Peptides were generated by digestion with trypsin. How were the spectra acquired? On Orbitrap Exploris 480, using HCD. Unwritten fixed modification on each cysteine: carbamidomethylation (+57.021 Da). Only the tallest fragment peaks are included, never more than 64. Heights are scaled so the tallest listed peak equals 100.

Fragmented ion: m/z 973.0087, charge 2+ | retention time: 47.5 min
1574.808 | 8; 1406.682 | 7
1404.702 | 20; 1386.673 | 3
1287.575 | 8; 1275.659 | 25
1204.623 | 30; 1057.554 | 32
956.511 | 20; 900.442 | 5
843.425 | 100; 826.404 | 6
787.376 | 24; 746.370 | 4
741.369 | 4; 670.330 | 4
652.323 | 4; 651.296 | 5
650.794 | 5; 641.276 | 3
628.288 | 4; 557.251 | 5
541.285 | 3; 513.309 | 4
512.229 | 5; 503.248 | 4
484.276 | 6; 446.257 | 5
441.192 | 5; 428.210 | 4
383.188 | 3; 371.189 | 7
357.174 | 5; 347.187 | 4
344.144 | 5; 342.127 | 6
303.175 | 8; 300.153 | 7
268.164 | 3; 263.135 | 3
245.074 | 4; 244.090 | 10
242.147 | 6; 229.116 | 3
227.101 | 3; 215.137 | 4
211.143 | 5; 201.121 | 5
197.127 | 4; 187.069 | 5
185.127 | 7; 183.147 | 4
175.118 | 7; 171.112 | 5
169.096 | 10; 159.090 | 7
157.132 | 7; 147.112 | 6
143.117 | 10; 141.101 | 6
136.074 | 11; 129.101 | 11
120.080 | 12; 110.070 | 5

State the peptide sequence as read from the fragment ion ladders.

From precursor m/z 973.0087 and charge 2+, the neutral mass comes to 1944.003 Da.

Take water plus a proton (19.018) as the start and read the y series from the C-terminus:
y1 175.118: +156.100 = R
y2 303.175: +128.057 = Q
y4 503.248: +200.073 = a gap, perhaps A + E
y 746.370: +243.122 = a gap, perhaps D + K, or R + S
y 843.425: +97.055 = P
y 956.511: +113.086 = L/I
y 1057.554: +101.043 = T
y 1204.623: +147.069 = F
y 1275.659: +71.036 = A
y 1404.702: +129.043 = E
y 1574.808: +170.106 = a gap, perhaps A + V, or G + L/I
Difference between MH+ and the last y ion: 370.20 = a stretch of undetermined residues

From a start of one proton (1.007), the b ions read from the N-terminal end:
b2 185.127: +184.120 = a gap, perhaps A + L/I
b3 242.147: +57.020 = G
b4 371.189: +129.042 = E
b5 428.210: +57.021 = G
b7 670.330: +242.120 = a gap, perhaps E + L/I, or K + N, or N + Q
b8 741.369: +71.039 = A

From b 428.210, y 1404.702 and the neutral mass: 113.11 = L/I

Sequence with mass gaps: [184.120 Da]GEGLEAFTLP[243.122 Da][200.073 Da]QR. L = Leu or Ile.

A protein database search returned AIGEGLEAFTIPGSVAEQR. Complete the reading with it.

The gap of 184.120 is AI, calculated 184.121.
The gap of 243.122 is GSV, calculated 243.122.
The gap of 200.073 is AE, calculated 200.080.
Calculated mass 1943.995 Da; observed 1944.003 Da.

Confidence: almost certain, 99%
Annotated peaks:
120.080	imm. F
143.117	int(IG-CO)
157.132	a2
171.112	int(IG)
175.118	y1
183.147	int(IP-CO)
185.127	b2
187.069	int(GE)
197.127	int(TI-H2O)
211.143	int(IP)
215.137	int(TI)
242.147	b3
244.090	int(GEG)
268.164	int(IPG)
300.153	int(IGE)
303.175	y2
357.174	int(IGEG)
371.189	b4
428.210	b5
503.248	y4
652.323	b7-H2O
670.330	b7
741.369	b8
746.370	y7
826.404	y8-NH3
843.425	y8
956.511	y9
1057.554	y10
1204.623	y11
1275.659	y12
1404.702	y13
1574.808	y15